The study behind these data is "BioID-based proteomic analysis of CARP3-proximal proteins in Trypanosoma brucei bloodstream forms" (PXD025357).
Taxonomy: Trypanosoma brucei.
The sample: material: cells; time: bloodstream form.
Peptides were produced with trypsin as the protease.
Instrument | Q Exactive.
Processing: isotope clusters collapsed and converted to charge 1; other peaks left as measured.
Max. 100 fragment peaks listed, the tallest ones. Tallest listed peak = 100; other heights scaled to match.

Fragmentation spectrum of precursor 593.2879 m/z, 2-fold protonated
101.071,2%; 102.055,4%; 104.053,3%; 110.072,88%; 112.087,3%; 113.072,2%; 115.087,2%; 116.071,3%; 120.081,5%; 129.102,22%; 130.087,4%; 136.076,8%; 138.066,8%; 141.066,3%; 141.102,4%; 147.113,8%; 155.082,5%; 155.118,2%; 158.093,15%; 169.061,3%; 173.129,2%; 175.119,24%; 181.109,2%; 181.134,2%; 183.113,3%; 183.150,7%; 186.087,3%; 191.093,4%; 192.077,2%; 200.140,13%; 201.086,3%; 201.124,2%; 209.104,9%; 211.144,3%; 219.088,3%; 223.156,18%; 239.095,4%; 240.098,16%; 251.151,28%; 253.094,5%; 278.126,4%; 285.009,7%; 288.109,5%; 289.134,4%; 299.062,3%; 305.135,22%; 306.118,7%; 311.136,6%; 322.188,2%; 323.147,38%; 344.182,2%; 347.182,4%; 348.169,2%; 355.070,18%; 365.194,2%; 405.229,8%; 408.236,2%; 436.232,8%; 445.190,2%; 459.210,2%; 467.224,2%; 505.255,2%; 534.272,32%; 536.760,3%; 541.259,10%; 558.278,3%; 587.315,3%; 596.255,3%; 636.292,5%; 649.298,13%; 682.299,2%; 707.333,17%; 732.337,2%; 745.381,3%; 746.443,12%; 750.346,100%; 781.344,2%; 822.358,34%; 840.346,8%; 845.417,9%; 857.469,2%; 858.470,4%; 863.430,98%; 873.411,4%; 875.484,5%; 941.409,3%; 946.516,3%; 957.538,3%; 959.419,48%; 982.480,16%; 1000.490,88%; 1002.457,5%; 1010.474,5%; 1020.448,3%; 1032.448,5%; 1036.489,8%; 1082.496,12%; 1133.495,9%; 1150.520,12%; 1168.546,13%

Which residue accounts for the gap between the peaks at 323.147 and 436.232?
The gap comes to 113.085. The residue that fits is leucine or isoleucine (L/I), residue mass 113.084.

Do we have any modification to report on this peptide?
Negative.

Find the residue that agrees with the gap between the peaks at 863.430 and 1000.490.
The peaks are 137.060 apart, matching histidine (H) with residue mass 137.059.

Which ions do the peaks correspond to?
y1	175.119
y3	405.229
y4	534.272
y5	649.298
y6	750.346
y7	863.430
y8	1000.490
b2	186.087
b3	323.147
b4	436.232
b7	781.344
y2-NH3	289.134
y6-H2O	732.337
y7-H2O	845.417
y8-H2O	982.480
b2-NH3	169.061
b3-H2O	305.135
b3-NH3	306.118
a2	158.093
a4	408.236
AH-CO internal	181.109
AH internal	209.104
HL-CO internal	223.156
HL internal	251.151
AHL internal	322.188
TDEV internal	445.190
LTDE internal	459.210
HLTD internal	467.224
immonium E	102.055
immonium M	104.053
immonium H	110.072
immonium R-NH3	112.087

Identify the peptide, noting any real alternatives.
NAHLTDEVMR, probability 99%

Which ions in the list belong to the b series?
b2, b3, b4 and b7.

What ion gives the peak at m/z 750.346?
The peak at m/z 750.346 belongs to y6, i.e. the last 6 residues (TDEVMR), charge 1+.

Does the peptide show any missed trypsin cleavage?
No, none.

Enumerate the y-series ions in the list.
y1, y3, y4, y5, y6, y7 and y8.